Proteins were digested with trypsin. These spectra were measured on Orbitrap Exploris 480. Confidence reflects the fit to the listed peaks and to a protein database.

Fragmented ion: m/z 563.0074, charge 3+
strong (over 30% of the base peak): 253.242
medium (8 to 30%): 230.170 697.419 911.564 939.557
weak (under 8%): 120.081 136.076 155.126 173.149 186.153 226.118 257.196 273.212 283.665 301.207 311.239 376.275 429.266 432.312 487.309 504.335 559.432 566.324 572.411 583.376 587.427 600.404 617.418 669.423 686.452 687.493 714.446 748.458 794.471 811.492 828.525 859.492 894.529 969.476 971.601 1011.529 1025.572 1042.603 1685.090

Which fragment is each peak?
376.275 is y1 +K(+229.16) | 504.335 is y2 +Q | 617.418 is y3 +L | 748.458 is y4 +M | 600.404 is b3 +(+229.16)-RTL | 714.446 is b4 +N | 811.492 is b5 +P | 939.557 is b6 +Q | 487.309 is y2-NH3 | 859.492 is y5-NH3 | 583.376 is b3-NH3 | 697.419 is b4-NH3 | 794.471 is b5-NH3 | 572.411 is a3 | 686.452 is a4 | 911.564 is a6 | 230.170 is tag ion

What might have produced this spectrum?
- (+229.16)-RTLNPQMLQK(+229.16): 0.99

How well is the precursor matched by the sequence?
Calc. m/z 563.0078, error -0.8 ppm.

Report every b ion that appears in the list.
b3, b4, b5 and b6.